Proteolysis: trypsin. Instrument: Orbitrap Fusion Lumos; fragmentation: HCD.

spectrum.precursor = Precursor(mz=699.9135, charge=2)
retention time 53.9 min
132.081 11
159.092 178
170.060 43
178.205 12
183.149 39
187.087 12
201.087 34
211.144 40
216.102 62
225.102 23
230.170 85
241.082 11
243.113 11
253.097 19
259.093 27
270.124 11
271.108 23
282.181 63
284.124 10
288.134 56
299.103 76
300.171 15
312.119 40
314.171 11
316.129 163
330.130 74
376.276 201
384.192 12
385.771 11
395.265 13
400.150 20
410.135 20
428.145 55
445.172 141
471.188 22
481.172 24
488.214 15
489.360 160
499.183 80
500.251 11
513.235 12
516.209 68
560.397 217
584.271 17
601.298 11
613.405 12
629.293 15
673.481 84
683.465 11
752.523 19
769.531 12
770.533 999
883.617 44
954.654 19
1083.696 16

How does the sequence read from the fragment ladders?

Converting the precursor at m/z 699.9135 (2+) to neutral mass gives 1397.812 Da.

Beginning at water plus a proton (19.018), read the y ions from the C-terminus:
y1 376.276: +357.258 = K(+229.16)
y2 489.360: +113.084 = L/I
y3 560.397: +71.037 = A
y4 673.481: +113.084 = L/I
y5 770.533: +97.052 = P
y6 883.617: +113.084 = L/I
y7 954.654: +71.037 = A
y8 1083.696: +129.042 = E
Mass difference, last y ion to MH+: 315.12 = a gap that could be E + W

Start at 1.007 (a proton) and follow the b series from the N-terminus:
b2 316.129: +315.122 = a gap that could be E + W
b3 445.172: +129.043 = E
b4 516.209: +71.037 = A
b5 629.293: +113.084 = L/I

The steps fix [315.122 Da]EALPLALK(tmt), where a mass stands for residues that they leave open. L = Leu or Ile.

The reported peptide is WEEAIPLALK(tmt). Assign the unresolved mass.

- WE: calculated 315.122, observed 315.122
Total: 1397.812 Da calculated, 1397.812 Da from the precursor.

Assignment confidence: 0.99
Peak assignments: imm. W at 159.092 | internal-IP-CO at 183.149 | internal-EA at 201.087 | internal-IP at 211.144 | intact tag at 230.170 | internal-EE-H2O at 241.082 | internal-EE at 259.093 | internal-AIP at 282.181 | a_2+ at 288.134 | internal-EEA-H2O at 312.119 | internal-EAI at 314.171 | b_2+ at 316.129 | internal-EEA at 330.130 | y_1+ at 376.276 | y_5++ at 385.771 | internal-AIPL at 395.265 | b_3+ at 445.172 | a_4+ at 488.214 | y_2+ at 489.360 | b_4+ at 516.209 | y_3+ at 560.397 | a_5+ at 601.298 | b_5+ at 629.293 | y_4+ at 673.481 | y_5+ at 770.533 | y_6+ at 883.617 | y_7+ at 954.654 | y_8+ at 1083.696